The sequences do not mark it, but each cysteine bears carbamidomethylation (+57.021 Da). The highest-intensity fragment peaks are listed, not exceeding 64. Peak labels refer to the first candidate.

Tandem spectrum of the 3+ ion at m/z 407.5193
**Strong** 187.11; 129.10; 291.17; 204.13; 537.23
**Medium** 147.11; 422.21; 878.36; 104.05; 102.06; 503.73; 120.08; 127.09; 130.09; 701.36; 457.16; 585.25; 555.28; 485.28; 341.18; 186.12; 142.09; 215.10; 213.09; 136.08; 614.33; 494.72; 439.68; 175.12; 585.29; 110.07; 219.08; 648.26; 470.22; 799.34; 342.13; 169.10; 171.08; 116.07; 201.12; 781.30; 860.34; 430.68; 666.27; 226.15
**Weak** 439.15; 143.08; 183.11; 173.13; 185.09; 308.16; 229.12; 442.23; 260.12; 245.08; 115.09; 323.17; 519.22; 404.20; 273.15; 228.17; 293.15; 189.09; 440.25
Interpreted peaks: 147.11 y(1), 204.13 y(2), 291.17 y(3), 422.21 y(4), 537.23 y(5), 666.27 y(6), 781.30 y(7), 878.36 y(8), 439.68 y(8)++, 503.73 y(9)++, 215.10 b(2), 440.25 b(4), 555.28 b(5), 799.34 b(7), 129.10 y(1)-H2O, 130.09 y(1)-NH3, 186.12 y(2)-H2O, 273.15 y(3)-H2O, 404.20 y(4)-H2O, 519.22 y(5)-H2O, 260.12 y(5)-H2O++, 648.26 y(6)-H2O, 860.34 y(8)-H2O, 430.68 y(8)-H2O++, 494.72 y(9)-H2O++, 187.11 a(2), 185.09 internal-PD-CO, 213.09 internal-PD, 219.08 internal-MS, 226.15 internal-KP, 228.17 internal-VK, 245.08 internal-DE, 341.18 internal-KPD, 342.13 internal-PDE, 457.16 internal-PDED, 470.22 internal-KPDE, 102.06 E immonium, 104.05 M immonium
Top hit: DVKPDEDMSGK - confident
Calculated monoisotopic mass: 1219.5391 Da
Matched intensity: 76%
Bonds covered: 9 of 10
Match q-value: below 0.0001
Taxon: Homo sapiens
Observed mass: 1219.536 Da

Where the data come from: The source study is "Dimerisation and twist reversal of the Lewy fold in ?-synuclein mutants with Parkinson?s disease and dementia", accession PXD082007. Source species: Homo sapiens. The peptides result from digestion with trypsin. Peptides were fragmented with HCD.